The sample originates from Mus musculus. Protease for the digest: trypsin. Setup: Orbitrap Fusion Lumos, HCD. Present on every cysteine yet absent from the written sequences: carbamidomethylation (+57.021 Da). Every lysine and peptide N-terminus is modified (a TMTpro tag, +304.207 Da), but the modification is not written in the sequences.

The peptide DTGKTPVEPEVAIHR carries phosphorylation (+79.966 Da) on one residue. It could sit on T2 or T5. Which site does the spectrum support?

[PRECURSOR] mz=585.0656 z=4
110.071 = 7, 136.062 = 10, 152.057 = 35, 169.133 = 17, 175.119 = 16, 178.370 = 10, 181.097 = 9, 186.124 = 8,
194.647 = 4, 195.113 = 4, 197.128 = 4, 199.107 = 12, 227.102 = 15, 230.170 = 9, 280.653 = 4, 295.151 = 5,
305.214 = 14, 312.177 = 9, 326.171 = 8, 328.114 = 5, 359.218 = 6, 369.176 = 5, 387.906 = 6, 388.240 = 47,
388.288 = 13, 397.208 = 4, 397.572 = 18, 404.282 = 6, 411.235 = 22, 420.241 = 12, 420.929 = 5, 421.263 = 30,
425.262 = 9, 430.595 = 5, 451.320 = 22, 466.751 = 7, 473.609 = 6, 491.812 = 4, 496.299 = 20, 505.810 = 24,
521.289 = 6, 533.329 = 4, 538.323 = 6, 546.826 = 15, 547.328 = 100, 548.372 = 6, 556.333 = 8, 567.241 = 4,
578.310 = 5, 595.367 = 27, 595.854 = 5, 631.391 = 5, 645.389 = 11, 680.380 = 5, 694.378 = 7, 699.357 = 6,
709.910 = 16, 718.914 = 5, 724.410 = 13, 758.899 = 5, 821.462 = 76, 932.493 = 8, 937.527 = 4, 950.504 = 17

The site of modification is T5; the peptide is DTGKT[Phospho]PVEPEVAIHR. b4(2+) at 505.810, b2 at 521.289 and b3 at 578.310 can be explained by T5 but not by T2.

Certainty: 99%
Matched peaks: y1 (175.12) | y2 (312.18) | y3 (425.26) | y4 (496.30) | y5 (595.37) | y6 (724.41) | y7 (821.46) | y7(2+) (411.24) | y8 (950.50) | b1 (420.24) | b2 (521.29) | b3 (578.31) | b4(2+) (505.81) | b7(2+) (694.38) | b8(2+) (758.90) | y2-NH3 (295.15) | y8-H2O (932.49) | y8-H2O(2+) (466.75) | b5-H3PO4(2+) (547.33) | b6-H3PO4(2+) (595.85) | b7-H3PO4(2+) (645.39) | b8-H3PO4(2+) (709.91) | int PV-CO (169.13) | int PV (197.13) | int EP-CO (199.11) | int EP (227.10) | int PVE (326.17) | int PEVA (397.21) | Imm-H (110.07) | intact tag (305.21)